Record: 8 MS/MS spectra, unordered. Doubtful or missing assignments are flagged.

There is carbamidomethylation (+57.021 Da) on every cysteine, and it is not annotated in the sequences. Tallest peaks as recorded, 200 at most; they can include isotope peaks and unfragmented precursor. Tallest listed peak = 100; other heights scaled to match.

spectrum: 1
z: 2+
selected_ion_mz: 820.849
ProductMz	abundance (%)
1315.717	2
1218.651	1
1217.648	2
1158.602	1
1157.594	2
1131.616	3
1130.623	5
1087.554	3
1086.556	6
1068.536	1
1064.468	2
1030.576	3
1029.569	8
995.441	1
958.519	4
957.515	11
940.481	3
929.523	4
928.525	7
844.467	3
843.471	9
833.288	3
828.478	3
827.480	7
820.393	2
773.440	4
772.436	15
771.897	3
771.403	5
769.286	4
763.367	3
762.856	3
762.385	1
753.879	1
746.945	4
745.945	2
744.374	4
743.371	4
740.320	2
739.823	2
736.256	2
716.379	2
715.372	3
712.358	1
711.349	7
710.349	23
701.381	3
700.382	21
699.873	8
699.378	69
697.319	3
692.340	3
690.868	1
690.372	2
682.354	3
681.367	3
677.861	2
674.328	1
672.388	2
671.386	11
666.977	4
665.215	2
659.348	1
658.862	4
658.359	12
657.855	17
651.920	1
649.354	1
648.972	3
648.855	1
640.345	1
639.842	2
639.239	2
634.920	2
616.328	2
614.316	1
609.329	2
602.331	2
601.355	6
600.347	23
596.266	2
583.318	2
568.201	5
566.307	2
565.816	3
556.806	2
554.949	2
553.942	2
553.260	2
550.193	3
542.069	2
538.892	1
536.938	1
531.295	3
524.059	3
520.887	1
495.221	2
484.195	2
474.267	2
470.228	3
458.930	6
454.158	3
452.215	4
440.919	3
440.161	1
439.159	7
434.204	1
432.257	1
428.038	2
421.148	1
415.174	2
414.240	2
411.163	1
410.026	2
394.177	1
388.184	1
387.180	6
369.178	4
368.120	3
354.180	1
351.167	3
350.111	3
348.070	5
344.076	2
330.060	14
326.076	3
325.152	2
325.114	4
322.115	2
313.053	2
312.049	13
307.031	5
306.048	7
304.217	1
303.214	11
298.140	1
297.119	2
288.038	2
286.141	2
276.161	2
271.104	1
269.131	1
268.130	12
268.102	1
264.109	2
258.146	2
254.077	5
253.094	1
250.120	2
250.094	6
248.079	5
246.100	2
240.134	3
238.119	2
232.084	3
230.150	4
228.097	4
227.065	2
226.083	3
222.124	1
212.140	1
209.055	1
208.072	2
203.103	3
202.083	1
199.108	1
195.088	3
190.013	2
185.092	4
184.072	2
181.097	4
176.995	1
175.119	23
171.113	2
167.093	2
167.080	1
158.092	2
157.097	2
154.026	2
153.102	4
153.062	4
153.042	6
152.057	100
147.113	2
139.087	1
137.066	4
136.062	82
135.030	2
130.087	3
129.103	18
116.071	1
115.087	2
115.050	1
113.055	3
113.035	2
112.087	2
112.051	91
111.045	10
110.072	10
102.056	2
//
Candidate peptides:
* GGSS[+79.9663]DAENATAPAEKR (tentative)
* GGS[+79.9663]SDAENATAPAEKR (tentative)
Protein: calcium/calmodulin-dependent protein kinase (camk-1, V5IQT6) | Neutral mass: 1639.683 Da
Fragment matches, assuming the first: 102.056 imm E; 112.087 imm R-NH3; 115.050 b2; 158.092 y1-NH3; 175.119 y1; 184.072 b3-H2O; 202.083 b3; 271.104 b4-H3PO4; 303.214 y2; 304.217 y2+i; 432.257 y3; 583.318 y5-NH3; 600.347 y5; 601.355 y5+i; 671.386 y6; 672.388 y6+i; 772.436 y7; 773.440 y7+i; 843.471 y8; 844.467 y8+i; 940.481 y9-NH3; 957.515 y9; 958.519 y9+i; 1086.556 y10; 1087.554 y10+i; 1157.594 y11; 1158.602 y11+i

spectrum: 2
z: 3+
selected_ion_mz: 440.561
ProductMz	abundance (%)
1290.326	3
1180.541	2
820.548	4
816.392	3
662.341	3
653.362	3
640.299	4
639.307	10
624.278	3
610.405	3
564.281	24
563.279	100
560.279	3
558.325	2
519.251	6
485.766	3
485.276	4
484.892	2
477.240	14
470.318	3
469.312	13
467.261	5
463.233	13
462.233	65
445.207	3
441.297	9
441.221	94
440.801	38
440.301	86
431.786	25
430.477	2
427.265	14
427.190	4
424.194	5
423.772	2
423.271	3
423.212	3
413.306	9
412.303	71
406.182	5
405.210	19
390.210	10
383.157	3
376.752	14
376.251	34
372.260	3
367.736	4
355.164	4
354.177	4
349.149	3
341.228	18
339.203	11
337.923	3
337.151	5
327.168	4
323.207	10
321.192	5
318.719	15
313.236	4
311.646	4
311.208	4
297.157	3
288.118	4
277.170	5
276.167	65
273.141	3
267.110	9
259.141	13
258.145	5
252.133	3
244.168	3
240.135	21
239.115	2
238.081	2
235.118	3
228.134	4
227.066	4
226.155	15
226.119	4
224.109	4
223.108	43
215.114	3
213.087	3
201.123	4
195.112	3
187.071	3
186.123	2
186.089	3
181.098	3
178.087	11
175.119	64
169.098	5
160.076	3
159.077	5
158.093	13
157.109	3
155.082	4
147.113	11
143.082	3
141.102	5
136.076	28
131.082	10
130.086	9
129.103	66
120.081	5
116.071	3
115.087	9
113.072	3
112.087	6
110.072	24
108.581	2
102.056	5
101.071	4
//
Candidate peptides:
* EKVQDGVTGETR with an M+1 precursor (fairly confident)
Molecular formula: C53H91N17O22 | Neutral mass: 1318.661 Da (M+1 peak)
Fragment matches: 101.071 imm Q; 102.056 a1; 112.087 imm R-NH3; 131.082 int. TG-CO; 157.109 y1-H2O; 158.093 y1-NH3; 159.077 int. TG; 175.119 y1; 187.071 int. GE; 201.123 int. VT; 223.108 y4-NH3²⁺; 228.134 int. VQ; 240.135 b2-H2O; 258.145 b2; 259.141 y2-NH3; 273.141 y5-H2O²⁺; 276.167 y2; 277.170 y2+i; 288.118 int. TGE; 339.203 b3-H2O; 405.210 y3; 445.207 y4-NH3; 462.233 y4; 463.233 y4+i; 467.261 b4-H2O; 485.276 b4; 563.279 y5; 564.281 y5+i; 639.307 b6-H2O; 640.299 b6-NH3; 662.341 y6; 816.392 y8-H2O

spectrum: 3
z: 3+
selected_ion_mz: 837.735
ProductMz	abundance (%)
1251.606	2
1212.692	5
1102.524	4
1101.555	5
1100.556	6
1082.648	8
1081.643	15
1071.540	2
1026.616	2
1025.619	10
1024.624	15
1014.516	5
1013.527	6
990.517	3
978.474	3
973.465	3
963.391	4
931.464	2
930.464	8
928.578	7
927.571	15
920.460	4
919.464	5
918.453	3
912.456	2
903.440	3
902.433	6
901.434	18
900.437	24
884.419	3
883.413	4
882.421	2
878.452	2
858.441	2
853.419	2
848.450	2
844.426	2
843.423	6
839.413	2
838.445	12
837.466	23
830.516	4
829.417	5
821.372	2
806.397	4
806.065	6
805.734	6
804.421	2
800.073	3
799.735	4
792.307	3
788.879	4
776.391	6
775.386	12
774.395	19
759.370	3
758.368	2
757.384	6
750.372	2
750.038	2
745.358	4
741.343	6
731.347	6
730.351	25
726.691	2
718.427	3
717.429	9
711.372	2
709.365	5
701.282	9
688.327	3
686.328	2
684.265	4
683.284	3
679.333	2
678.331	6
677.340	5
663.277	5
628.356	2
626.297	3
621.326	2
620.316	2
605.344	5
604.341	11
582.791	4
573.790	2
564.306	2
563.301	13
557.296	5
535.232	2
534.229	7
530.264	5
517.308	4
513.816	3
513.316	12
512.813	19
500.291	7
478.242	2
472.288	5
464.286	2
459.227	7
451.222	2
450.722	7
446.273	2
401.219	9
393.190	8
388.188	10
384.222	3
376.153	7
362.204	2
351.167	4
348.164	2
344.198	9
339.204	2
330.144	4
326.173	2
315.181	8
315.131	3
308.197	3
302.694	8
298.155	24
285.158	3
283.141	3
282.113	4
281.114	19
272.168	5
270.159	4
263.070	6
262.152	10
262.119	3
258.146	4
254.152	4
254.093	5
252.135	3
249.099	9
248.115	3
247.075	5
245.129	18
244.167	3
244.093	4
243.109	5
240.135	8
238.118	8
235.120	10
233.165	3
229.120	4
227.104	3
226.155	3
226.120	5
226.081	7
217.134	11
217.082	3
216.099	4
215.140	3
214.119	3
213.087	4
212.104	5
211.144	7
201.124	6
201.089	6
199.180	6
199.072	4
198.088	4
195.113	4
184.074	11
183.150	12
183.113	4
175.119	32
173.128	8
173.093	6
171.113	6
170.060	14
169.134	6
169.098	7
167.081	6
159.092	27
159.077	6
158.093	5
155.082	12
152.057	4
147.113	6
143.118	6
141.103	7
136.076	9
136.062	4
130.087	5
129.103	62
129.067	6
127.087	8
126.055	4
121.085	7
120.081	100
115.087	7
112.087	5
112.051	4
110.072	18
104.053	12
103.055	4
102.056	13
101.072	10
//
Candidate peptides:
* WKPFVGVGAENQSIGS[+79.9663]PNGLMSR (confident)
Molecular formula: C107H168N31O35PS | Protein: CreD protein (NCU03887, Q7RZE0) | Neutral mass: 2510.183 Da
Fragment matches: 101.072 imm Q; 102.056 imm E; 104.053 imm M; 112.087 imm R-NH3; 120.081 imm F; 121.085 imm F+i; 158.093 b2²⁺; 159.092 imm W; 175.119 y1; 214.119 int. GVG; 240.135 int. SIG-H2O; 245.129 y2-NH3; 258.146 int. SIG; 262.152 y2; 285.158 int. NGL; 298.155 b2-NH3; 315.131 int. AEN; 315.181 b2; 344.198 int. PFV; 393.190 y3; 401.219 int. PFVG; 450.722 y9-H3PO4²⁺; 451.222 y9-H3PO4²⁺+i; 563.301 y5; 564.306 y5+i; 677.340 y6; 757.384 b14²⁺; 774.395 y7; 843.423 y8-H3PO4; 844.426 y8-H3PO4+i; 900.437 y9-H3PO4; 901.434 y9-H3PO4+i; 902.433 y9-H3PO4+2i; 903.440 y9-H3PO4+3i; 1013.527 y10-H3PO4; 1100.556 y11-H3PO4; 1101.555 y11-H3PO4+i

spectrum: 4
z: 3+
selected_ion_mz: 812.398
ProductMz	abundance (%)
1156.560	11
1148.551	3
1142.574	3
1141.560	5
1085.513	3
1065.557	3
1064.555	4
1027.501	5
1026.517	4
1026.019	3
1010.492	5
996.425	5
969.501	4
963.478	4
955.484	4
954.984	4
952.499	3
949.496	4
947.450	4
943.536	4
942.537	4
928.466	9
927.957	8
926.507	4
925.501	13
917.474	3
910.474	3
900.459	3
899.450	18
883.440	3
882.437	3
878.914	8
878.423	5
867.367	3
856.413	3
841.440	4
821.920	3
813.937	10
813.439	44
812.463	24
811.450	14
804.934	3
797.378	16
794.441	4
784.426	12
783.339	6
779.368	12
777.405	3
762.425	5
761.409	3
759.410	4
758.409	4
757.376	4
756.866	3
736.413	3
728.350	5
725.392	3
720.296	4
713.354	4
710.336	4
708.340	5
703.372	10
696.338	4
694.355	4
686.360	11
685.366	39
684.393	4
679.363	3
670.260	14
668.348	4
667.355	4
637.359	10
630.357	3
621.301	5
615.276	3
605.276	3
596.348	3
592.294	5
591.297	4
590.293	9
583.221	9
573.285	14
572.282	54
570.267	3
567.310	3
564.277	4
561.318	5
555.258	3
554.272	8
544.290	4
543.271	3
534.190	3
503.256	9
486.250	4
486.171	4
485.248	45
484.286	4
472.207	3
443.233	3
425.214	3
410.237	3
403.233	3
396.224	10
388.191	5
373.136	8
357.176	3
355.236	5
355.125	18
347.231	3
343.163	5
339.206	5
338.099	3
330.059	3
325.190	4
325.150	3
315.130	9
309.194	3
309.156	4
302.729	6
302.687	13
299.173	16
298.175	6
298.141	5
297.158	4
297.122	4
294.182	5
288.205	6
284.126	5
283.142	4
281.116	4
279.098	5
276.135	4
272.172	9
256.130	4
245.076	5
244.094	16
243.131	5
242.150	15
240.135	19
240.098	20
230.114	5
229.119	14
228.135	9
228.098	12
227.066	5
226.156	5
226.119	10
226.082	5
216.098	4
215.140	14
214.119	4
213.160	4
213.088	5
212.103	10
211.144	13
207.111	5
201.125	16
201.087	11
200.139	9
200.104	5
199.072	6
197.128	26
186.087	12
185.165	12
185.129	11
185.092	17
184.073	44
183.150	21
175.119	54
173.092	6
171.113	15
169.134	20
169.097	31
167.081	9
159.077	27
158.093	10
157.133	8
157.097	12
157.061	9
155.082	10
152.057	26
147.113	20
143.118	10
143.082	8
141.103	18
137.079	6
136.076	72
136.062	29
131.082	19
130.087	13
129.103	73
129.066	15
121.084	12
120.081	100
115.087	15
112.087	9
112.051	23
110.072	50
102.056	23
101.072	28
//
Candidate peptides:
* SASSPLGQLQLVEQDVLS[+79.9663]PSGSR (tentative)
* SASSPLGQLQLVEQDVLSPS[+79.9663]GSR (doubtful)
* SASSPLGQLQLVEQDVLSPSGS[+79.9663]R (doubtful)
Protein: Arrestin domain-containing protein (NCU05721, Q7SB91) | Neutral mass: 2434.172 Da
Fragment matches, assuming the first: 101.072 imm Q; 102.056 imm E; 112.087 imm R-NH3; 131.082 a2; 158.093 y1-NH3; 159.077 b2; 175.119 y1; 228.098 b3-H2O; 243.131 y5-H2O²⁺; 298.175 int. SPL; 299.173 int. LGQ; 315.130 b4-H2O; 343.163 int. QDV; 355.125 int. EQD-H2O; 355.236 int. LQL; 357.176 int. VEQ; 373.136 int. EQD; 388.191 y4-H2O; 396.224 int. PLGQ; 472.207 int. VEQD; 485.248 y5-H2O; 486.250 y5-H2O+i; 503.256 y5; 543.271 b6; 572.282 y6-H3PO4; 573.285 y6-H3PO4+i; 670.260 y6; 685.366 y7-H3PO4; 710.336 b8-H2O; 728.350 b8; 783.339 y7; 784.426 y8-H3PO4; 841.440 b9; 899.450 y9-H3PO4; 900.459 y9-H3PO4+i; 969.501 b10; 1027.501 y10-H3PO4; 1064.555 b11-H2O; 1065.557 b11-H2O+i; 1156.560 y11-H3PO4

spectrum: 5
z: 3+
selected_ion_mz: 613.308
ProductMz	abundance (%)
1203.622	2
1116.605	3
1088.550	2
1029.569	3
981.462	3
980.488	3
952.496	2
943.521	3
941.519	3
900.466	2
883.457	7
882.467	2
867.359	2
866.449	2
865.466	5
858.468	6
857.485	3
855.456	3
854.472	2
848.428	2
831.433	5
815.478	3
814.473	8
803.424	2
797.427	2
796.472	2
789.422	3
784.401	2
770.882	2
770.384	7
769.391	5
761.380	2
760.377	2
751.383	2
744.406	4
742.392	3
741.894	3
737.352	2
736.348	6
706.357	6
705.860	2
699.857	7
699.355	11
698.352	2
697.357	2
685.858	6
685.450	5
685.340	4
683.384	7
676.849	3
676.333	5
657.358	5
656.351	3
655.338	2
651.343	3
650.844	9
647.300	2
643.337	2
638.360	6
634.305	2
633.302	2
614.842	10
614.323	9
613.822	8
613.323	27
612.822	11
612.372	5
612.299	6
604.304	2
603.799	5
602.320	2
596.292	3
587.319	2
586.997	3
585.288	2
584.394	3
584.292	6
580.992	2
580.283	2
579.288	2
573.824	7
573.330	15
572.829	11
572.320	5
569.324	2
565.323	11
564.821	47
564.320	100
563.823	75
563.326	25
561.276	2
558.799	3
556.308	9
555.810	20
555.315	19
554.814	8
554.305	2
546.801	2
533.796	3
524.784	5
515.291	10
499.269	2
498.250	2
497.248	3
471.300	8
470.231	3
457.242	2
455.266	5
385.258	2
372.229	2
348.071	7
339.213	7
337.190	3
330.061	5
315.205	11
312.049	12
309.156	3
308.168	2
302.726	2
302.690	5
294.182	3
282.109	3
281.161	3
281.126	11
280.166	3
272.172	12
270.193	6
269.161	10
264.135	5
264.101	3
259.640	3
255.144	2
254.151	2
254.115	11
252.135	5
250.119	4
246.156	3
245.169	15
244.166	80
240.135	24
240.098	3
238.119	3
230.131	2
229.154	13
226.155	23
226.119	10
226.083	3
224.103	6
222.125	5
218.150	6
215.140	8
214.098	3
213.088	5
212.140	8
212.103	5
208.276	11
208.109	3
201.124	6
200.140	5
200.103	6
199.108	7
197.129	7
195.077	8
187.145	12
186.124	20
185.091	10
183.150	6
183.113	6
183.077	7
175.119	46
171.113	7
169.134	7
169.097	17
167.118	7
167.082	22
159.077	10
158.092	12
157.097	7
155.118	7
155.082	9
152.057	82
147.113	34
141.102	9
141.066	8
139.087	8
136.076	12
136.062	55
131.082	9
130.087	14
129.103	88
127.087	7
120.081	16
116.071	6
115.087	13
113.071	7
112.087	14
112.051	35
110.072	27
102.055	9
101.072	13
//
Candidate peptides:
* GTVLS[+79.9663]PSSSQETLRPAK (leaning)
* GT[+79.9663]VLSPSSSQETLRPAK (doubtful)
Protein: Protein phosphatase type 1 complex subunit Hex2/Reg1 (NCU09310, V5IQL7) | Neutral mass: 1836.902 Da
Fragment matches, assuming the first: 101.072 imm Q; 102.055 imm E; 112.087 imm R-NH3; 129.103 y1-H2O; 130.087 y1-NH3; 131.082 a2; 141.066 b2-H2O; 147.113 y1; 159.077 b2; 200.140 y2-H2O; 201.124 y2-NH3; 218.150 y2; 240.135 b3-H2O; 315.205 y3; 471.300 y4; 515.291 y9²⁺; 558.799 y10²⁺; 584.394 y5; 602.320 y11²⁺; 650.844 y12²⁺; 651.343 y12²⁺+i; 741.894 y14-H3PO4²⁺; 742.392 y14-H3PO4²⁺+i; 796.472 y7-H2O; 797.427 b16-H3PO4²⁺; 814.473 y7; 815.478 y7+i; 831.433 y15-H2O²⁺; 1029.569 y9; 1116.605 y10; 1203.622 y11

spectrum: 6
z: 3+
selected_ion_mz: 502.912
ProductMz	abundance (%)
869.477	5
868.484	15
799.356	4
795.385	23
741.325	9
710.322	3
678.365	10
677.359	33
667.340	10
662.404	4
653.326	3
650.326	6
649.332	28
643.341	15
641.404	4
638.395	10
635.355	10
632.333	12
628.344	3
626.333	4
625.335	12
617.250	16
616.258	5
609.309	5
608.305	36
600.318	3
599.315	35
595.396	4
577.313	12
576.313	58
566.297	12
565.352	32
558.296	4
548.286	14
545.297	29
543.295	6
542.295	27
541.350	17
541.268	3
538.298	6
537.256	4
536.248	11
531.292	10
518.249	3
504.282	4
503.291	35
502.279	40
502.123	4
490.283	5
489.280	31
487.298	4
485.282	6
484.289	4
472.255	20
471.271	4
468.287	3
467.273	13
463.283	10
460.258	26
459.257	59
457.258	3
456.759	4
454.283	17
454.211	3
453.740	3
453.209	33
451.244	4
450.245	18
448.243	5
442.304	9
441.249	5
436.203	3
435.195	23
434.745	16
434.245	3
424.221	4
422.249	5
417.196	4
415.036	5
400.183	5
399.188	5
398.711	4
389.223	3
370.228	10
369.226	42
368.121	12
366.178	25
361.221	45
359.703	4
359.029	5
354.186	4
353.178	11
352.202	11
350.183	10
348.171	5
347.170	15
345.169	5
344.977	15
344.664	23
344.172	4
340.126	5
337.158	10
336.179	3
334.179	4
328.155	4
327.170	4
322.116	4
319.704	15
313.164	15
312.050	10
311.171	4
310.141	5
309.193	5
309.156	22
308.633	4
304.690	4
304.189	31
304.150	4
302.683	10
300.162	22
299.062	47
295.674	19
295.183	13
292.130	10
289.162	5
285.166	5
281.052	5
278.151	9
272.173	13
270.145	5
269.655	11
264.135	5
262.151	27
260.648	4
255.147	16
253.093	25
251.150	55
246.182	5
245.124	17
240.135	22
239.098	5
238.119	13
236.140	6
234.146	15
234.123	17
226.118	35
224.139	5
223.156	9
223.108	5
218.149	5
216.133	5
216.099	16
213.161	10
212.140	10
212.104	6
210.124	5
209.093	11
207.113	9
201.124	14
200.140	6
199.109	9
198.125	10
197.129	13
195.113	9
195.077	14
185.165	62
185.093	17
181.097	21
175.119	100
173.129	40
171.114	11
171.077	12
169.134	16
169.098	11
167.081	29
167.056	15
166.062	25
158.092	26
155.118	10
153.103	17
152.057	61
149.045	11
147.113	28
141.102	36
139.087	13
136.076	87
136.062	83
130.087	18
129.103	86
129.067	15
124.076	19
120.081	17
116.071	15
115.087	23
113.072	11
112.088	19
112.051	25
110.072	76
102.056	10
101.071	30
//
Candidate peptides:
* IHDSITVTT[+79.9663]PQSK (fairly confident)
* IHDSITVT[+79.9663]TPQSK (doubtful)
Molecular formula: C61H104N17O25P | Protein: Hst3p (nst-4, Q7S386) | Neutral mass: 1505.714 Da
Fragment matches, assuming the first: 101.071 imm Q; 110.072 imm H; 129.103 y1-H2O; 130.087 y1-NH3; 147.113 y1; 216.133 y2-H2O; 223.156 a2; 234.146 y2; 251.150 b2; 334.179 b6²⁺; 366.178 b3; 435.195 b4-H2O; 441.249 y4-H2O; 453.209 b4; 454.211 b4+i; 459.257 y4; 460.258 y4+i; 538.298 a5; 542.295 y5-H3PO4; 543.295 y5-H3PO4+i; 548.286 b5-H2O; 566.297 b5; 643.341 y6-H3PO4; 649.332 b6-H2O; 667.340 b6; 741.325 y6

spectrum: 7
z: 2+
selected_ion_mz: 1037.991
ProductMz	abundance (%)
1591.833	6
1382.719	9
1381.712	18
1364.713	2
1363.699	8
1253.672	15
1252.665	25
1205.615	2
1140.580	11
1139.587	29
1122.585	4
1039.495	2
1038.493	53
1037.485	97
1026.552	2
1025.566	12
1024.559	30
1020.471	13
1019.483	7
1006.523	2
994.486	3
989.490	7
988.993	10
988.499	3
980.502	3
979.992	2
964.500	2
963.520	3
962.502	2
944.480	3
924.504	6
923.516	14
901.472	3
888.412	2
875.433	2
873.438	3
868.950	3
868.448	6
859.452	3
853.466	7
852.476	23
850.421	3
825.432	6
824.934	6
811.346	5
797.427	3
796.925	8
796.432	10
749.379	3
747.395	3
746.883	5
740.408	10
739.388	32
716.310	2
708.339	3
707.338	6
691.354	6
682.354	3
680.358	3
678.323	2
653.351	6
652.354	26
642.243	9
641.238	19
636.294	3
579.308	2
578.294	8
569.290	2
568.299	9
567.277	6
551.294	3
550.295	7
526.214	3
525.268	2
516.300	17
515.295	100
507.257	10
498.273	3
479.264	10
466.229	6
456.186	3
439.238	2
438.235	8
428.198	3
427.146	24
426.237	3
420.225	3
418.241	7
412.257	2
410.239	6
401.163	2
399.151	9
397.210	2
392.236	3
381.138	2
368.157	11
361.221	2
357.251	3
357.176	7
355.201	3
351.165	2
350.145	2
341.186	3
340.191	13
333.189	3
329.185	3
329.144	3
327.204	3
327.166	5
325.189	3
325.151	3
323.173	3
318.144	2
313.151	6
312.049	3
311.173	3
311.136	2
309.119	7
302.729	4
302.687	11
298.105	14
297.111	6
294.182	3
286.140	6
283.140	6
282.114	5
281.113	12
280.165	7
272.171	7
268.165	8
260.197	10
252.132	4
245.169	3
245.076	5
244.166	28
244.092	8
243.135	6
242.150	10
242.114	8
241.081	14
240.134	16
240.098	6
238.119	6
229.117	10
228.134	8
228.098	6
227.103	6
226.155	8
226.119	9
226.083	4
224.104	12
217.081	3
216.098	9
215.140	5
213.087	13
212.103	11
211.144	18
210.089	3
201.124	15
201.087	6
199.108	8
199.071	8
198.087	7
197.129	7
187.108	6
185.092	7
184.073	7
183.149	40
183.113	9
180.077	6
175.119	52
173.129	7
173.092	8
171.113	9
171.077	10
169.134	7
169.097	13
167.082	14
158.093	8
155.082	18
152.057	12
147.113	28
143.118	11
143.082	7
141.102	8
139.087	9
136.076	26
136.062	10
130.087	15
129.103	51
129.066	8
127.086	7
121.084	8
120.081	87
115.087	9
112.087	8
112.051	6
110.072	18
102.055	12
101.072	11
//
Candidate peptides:
* AS[+79.9663]TSGPIELDTALSHPGSVR (tentative)
* AST[+79.9663]SGPIELDTALSHPGSVR (doubtful)
* ASTS[+79.9663]GPIELDTALSHPGSVR (doubtful)
Protein: Pantothenate kinase (NCU03154, Q7SEX7) | Neutral mass: 2073.967 Da
Fragment matches, assuming the first: 102.055 imm E; 110.072 imm H; 112.087 imm R-NH3; 158.093 y1-NH3; 175.119 y1; 242.114 b3-H3PO4; 268.165 int. GPI; 329.144 b4-H3PO4; 341.186 int. PGSV; 355.201 int. SGPI; 361.221 y3; 397.210 int. GPIE; 418.241 y4; 498.273 y5-NH3; 515.295 y5; 516.300 y5+i; 568.299 int. PIELD; 652.354 y6; 682.354 y13-H2O²⁺; 691.354 y13²⁺; 739.388 y7; 796.432 y15²⁺; 824.934 y16²⁺; 825.432 y16²⁺+i; 852.476 y8; 859.452 y17-H2O²⁺; 868.448 y17²⁺; 868.950 y17²⁺+i; 923.516 y9; 988.993 p-H3PO4²⁺; 989.490 p-H3PO4²⁺+i; 1024.559 y10; 1025.566 y10+i; 1139.587 y11; 1252.665 y12; 1253.672 y12+i; 1363.699 y13-H2O; 1364.713 y13-H2O+i; 1381.712 y13; 1382.719 y13+i; 1591.833 y15

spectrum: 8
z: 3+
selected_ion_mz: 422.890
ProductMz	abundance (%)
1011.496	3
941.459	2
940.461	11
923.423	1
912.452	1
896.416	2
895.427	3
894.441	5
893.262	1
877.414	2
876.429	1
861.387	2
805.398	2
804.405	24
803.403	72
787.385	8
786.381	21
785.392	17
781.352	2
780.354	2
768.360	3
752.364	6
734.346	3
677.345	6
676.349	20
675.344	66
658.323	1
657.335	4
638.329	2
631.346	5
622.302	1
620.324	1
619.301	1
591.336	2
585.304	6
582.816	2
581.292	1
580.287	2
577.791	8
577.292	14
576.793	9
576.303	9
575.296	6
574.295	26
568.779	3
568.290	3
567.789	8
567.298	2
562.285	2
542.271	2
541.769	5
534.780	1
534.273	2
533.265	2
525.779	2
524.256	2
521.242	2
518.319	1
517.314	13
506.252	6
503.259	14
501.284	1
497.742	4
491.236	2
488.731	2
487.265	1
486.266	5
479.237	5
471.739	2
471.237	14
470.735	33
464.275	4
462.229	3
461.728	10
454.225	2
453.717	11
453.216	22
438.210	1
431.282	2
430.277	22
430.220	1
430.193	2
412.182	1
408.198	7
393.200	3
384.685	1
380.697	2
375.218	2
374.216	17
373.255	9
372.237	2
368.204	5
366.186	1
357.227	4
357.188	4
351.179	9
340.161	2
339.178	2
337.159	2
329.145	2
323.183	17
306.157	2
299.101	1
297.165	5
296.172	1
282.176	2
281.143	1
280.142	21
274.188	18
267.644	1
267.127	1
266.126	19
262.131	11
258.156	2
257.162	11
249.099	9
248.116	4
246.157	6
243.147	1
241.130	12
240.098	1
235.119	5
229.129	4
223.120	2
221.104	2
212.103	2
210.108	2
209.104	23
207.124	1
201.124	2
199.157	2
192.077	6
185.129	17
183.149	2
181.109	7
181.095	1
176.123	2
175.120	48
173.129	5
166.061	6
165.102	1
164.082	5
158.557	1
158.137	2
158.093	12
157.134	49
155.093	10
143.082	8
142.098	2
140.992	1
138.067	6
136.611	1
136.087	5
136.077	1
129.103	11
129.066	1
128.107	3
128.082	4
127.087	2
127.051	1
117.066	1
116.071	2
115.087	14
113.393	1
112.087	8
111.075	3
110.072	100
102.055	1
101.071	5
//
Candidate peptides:
* LAAAHQTAEQAR (confident)
Molecular formula: C52H87N19O18 | Protein: ELK domain-containing protein (NCU04826, Q7S6K9) | Neutral mass: 1265.648 Da
Fragment matches: 101.071 imm Q; 102.055 imm E; 110.072 imm H; 111.075 imm H+i; 112.087 imm R-NH3; 115.087 int. AA-CO; 143.082 int. AA; 157.134 a2; 158.093 y1-NH3; 158.137 a2+i; 175.120 y1; 176.123 y1+i; 181.109 int. AH-CO; 185.129 b2; 209.104 int. AH; 210.108 int. AH+i; 229.129 y2-NH3; 246.157 y2; 266.126 int. HQ; 267.127 int. HQ+i; 280.142 int. AAH; 281.143 int. AAH+i; 329.145 int. AEQ; 351.179 int. AAAH; 357.188 y3-NH3; 374.216 y3; 375.218 y3+i; 393.200 y7-H2O²⁺; 408.198 int. AAHQ; 430.193 int. QTAE; 438.210 int. AHQT; 461.728 y8-H2O²⁺; 462.229 y8-H2O²⁺+i; 470.735 y8²⁺; 471.237 y8²⁺+i; 471.739 y8²⁺+2i; 497.742 y9-NH3²⁺; 503.259 y4; 506.252 y9²⁺; 541.769 y10²⁺; 542.271 y10²⁺+i; 568.779 y11-NH3²⁺; 574.295 y5; 575.296 y5+i; 577.292 y11²⁺; 577.791 y11²⁺+i; 657.335 y6-H2O; 658.323 y6-NH3; 675.344 y6; 676.349 y6+i; 785.392 y7-H2O; 786.381 y7-NH3; 787.385 y7-NH3+i; 803.403 y7; 804.405 y7+i; 876.429 b9-NH3; 940.461 y8; 941.459 y8+i; 1011.496 y9

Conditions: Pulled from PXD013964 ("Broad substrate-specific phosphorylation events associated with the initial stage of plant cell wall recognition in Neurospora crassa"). Source organism: Neurospora crassa. The study asks how Neurospora crassa changes protein phosphorylation in the first minutes after sensing plant cell wall-related sugars. Sucrose-grown wild-type mycelium was starved briefly, then shifted for 2 min to D-galacturonic acid plus L-rhamnose, D-glucose, D-xylose, cellobiose or glucomannodextrins, or kept for 1 h without carbon, with 4 biological replicates. Global proteome and IMAC-enriched phosphoproteome were measured label-free. enzyme=trypsin. For these measurements the instrument was Q Exactive.